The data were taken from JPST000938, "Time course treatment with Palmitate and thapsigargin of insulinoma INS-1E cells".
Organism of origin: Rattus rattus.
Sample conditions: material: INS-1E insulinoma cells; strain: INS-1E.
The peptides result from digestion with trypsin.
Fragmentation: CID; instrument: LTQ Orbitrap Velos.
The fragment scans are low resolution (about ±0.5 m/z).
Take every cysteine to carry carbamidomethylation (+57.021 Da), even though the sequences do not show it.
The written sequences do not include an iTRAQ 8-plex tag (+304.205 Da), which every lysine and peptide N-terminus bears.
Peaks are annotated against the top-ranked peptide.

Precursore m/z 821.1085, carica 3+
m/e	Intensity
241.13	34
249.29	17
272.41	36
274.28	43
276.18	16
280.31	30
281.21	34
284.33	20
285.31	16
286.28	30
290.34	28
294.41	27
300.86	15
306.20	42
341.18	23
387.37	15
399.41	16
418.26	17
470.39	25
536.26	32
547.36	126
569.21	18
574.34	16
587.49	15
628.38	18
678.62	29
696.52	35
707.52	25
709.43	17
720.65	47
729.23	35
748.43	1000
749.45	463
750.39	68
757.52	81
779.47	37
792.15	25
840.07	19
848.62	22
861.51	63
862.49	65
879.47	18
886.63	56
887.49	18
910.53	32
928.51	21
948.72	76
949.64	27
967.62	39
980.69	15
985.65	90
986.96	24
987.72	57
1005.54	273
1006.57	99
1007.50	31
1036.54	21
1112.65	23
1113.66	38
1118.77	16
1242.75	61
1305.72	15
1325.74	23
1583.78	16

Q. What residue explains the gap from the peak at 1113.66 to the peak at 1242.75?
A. Between the peaks lies a gap of 129.09, matching glutamate (E), for which the residue mass is 129.04.

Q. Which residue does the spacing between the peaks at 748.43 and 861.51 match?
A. The gap equals 113.08 and corresponds to leucine or isoleucine (L/I), which has a residue mass of 113.08.

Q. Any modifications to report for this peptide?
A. No, there is none to report.

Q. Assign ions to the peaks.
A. 274.28: y2 +VR, 536.26: y4 +DF, 748.43: y6 +PD, 861.51: y7 +I, 1005.54: y9 +GS, 547.36: b2 +EL, 886.63: b5 +PLE, 985.65: b6 +V, 1113.66: b7 +Q, 1242.75: b8 +E, 779.47: y14-H2O++, 967.62: b6-H2O, 1325.74: b9-H2O, 792.15: b12-H2O++, 848.62: b13-H2O++, 757.52: b4 or b11++, 749.45: y6 13C, 887.49: b5 13C, 1006.57: y9 13C

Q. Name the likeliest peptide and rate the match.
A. ELPLEVQETLGSIPDDFVR
Assignment confidence: confident
Other contenders: none found